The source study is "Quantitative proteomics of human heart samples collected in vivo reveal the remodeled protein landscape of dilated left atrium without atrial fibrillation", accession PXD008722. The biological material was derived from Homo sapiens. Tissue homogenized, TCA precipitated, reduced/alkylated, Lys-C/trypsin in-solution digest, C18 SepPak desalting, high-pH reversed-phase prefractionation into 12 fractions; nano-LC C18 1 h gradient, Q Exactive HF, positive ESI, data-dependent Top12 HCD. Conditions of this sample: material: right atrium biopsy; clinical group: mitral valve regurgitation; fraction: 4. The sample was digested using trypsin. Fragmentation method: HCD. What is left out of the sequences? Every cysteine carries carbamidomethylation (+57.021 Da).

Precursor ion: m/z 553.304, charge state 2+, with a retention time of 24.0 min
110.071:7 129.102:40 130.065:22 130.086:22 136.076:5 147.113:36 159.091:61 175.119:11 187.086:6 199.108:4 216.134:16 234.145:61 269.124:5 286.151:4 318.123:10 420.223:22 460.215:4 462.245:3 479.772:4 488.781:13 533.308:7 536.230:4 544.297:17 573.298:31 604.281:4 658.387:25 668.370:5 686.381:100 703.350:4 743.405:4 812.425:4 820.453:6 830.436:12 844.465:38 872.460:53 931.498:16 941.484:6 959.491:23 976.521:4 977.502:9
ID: ERSSILWSK (very strong, 99%)
Modified residues: none
Formula: C49H80N14O15
Calculated mass: 1104.5928 Da
Matched intensity: 84%
Bonds covered: 7 of 8
Protein: Titin (TTN, Q8WZ42)
Organism: Homo sapiens
Residues whose order the peaks leave open: none
Fragment assignments:
129.102,y1-H2O+
130.086,y1-NH3+
147.113,y1+
159.091,Imm-W
216.134,y2-H2O+
234.145,y2+
269.124,b2-NH3+
286.151,b2+
420.223,y3+
460.215,b4+
479.772,y8-H2O++
488.781,y8++
533.308,y4+
544.297,precursor-H2O++
573.298,b5+
658.387,a6+
668.370,b6-H2O+
686.381,b6+
820.453,y7+
844.465,a7+
872.460,b7+
931.498,a8+
941.484,b8-H2O+
959.491,b8+